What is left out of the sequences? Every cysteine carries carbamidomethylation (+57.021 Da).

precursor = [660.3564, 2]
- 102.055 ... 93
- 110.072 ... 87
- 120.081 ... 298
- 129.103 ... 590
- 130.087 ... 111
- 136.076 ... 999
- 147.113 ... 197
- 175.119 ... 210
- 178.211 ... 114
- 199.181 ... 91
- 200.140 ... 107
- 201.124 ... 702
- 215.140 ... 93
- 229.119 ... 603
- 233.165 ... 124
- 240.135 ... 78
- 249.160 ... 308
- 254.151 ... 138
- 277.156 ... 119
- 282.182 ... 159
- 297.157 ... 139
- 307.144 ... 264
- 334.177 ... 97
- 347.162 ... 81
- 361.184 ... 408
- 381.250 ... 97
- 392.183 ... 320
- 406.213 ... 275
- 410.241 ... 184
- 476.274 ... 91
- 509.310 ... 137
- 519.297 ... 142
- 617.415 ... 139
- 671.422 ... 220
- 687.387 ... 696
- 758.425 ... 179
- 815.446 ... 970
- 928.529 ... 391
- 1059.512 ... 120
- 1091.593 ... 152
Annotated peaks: {"136.076": "imm. Y", "815.446": "y8", "201.124": "a2", "687.387": "y6", "229.119": "b2", "129.103": "y1-H2O", "928.529": "y9", "392.183": "b3", "249.160": "int(IY-CO)", "406.213": "y3", "307.144": "y2", "147.113": "y1", "758.425": "y7", "282.182": "int(PAI)", "1091.593": "y10", "519.297": "y4", "297.157": "int(GAPA)", "277.156": "int(IY)", "130.087": "y1-NH3", "334.177": "int(YIG)", "381.250": "int(PAIV)", "240.135": "int(APA)"}
Leading candidate: DIYIGAPAIVCK
Assignment confidence: 0.99
Precursor error: +2.1 ppm
Matched intensity: 74%
Stretches of unproven order: D1-I2, P7-A8

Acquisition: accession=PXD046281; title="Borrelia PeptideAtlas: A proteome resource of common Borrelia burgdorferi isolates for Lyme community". The sample material stems from Borreliella burgdorferi. Sample details: run type: fraction series; strain: B31-5A4; extract: total proteome, high pH reversed-phase fractionation; fraction: fraction 10.